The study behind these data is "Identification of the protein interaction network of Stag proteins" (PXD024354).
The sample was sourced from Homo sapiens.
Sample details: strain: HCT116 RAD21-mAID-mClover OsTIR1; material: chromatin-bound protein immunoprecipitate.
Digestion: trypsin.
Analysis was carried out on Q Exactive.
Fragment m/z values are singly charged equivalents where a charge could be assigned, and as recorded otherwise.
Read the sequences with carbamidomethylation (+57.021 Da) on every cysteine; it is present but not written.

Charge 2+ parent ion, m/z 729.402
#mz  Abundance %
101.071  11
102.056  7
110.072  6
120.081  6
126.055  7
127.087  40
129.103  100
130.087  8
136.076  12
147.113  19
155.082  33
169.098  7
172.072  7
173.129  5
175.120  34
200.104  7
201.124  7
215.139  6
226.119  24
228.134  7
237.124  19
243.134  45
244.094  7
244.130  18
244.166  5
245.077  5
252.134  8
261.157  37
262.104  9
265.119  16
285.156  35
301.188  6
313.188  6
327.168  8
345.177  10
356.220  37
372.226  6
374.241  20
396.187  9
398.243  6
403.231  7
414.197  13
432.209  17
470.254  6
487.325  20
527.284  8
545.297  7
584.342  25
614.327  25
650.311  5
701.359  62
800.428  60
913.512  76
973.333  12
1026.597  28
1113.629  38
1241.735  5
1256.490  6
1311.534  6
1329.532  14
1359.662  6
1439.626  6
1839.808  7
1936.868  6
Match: TDKSILVSPTGPSR, secure, 99%
Molecular formula: C62H108N18O22
Calculated mass: 1456.7886 Da
Intensity explained: 35%
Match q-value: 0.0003
From protein: Ribosomal RNA processing protein 1 homolog B (RRP1B, Q14684)
Residues whose order the peaks leave open: T1-D2, P9-S13
Matched peaks: 175.120 y1; 327.168 b3-H2O; 345.177 b3; 414.197 b4-H2O; 432.209 b4; 527.284 b5-H2O; 545.297 b5; 614.327 y6; 701.359 y7; 800.428 y8; 913.512 y9; 1026.597 y10; 1113.629 y11; 1241.735 y12